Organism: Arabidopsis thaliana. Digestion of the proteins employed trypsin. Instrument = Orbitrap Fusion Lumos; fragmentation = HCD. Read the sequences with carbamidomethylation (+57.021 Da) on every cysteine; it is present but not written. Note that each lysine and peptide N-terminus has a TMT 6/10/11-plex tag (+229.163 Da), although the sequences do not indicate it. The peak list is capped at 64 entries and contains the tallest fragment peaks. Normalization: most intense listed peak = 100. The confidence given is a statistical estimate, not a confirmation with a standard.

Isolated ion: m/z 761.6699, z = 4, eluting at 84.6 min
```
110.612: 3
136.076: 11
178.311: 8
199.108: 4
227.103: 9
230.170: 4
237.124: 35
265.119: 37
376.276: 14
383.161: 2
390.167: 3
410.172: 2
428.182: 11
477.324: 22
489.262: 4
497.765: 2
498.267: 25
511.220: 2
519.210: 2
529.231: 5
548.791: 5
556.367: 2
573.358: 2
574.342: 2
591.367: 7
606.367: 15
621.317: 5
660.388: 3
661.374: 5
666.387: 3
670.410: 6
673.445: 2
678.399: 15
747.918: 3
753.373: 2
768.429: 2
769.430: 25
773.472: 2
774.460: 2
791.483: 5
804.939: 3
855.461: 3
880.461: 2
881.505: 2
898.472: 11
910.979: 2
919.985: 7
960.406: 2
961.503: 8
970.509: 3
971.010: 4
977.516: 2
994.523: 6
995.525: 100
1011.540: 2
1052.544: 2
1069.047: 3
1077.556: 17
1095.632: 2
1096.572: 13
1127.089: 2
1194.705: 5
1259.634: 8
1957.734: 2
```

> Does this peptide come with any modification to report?
Negative.

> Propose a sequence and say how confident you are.
VINNPNITVHYNTETVDVLSNTK 99%

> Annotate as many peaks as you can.
ion	m/z
y1	376.276
y2	477.324
y3	591.367
y4	678.399
y5	791.483
b3	556.367
b4	670.410
b6	881.505
b8	1095.632
b9	1194.705
b10²⁺	666.387
b11²⁺	747.918
b12²⁺	804.939
b13²⁺	855.461
b14²⁺	919.985
b15²⁺	970.509
b17²⁺	1077.556
b18²⁺	1127.089
y3-H2O	573.358
y3-NH3	574.342
y4-H2O	660.388
y4-NH3	661.374
y5-H2O	773.472
y5-NH3	774.460
b14-H2O²⁺	910.979
b15-H2O²⁺	961.503
b17-NH3²⁺	1069.047
immonium Y	136.076
tag ion	230.170
b15²⁺ iso1	971.010

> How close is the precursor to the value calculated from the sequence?
Compared with the calculated m/z (761.6671), the error amounts to +3.7 ppm.

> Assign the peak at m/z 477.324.
Identity of m/z 477.324: y2 - the last 2 residues (TK), charge 1+.